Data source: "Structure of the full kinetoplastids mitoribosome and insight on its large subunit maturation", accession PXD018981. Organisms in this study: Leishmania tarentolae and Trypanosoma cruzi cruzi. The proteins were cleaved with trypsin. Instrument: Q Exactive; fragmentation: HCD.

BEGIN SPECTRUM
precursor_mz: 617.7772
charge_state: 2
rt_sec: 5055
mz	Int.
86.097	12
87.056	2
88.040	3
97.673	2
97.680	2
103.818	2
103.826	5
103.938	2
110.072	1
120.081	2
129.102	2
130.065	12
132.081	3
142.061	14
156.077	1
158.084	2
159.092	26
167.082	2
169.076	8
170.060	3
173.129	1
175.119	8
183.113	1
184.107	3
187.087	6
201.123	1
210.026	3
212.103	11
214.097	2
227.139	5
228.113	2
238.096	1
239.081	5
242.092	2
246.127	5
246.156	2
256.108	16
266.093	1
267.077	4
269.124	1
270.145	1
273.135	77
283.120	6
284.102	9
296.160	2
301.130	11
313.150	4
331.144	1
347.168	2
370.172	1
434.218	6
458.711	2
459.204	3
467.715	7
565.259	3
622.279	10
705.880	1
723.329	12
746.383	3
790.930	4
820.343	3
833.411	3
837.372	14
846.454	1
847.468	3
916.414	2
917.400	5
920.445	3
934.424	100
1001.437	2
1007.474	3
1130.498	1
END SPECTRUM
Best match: NWPNTGMGMAR, 0.99
Chemical formula: C51H79N17O15S2
Error: +1.3 ppm
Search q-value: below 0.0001
Neutral mass: 1233.540 Da
Order not shown by the fragments: N1-W2, G8-M9
Peaks accounted for: 175.119 -> y1 | 246.156 -> y2 | 434.218 -> y4 | 565.259 -> y5 | 622.279 -> y6 | 723.329 -> y7 | 837.372 -> y8 | 934.424 -> y9 | 467.715 -> y9++ | 301.130 -> b2 | 820.343 -> y8-NH3 | 916.414 -> y9-H2O | 917.400 -> y9-NH3 | 458.711 -> y9-H2O++ | 459.204 -> y9-NH3++ | 283.120 -> b2-H2O | 284.102 -> b2-NH3 | 87.056 -> a1 | 273.135 -> a2 | 184.107 -> internal PN-CO | 212.103 -> internal PN | 313.150 -> internal PNT | 370.172 -> internal PNTG | 159.092 -> imm W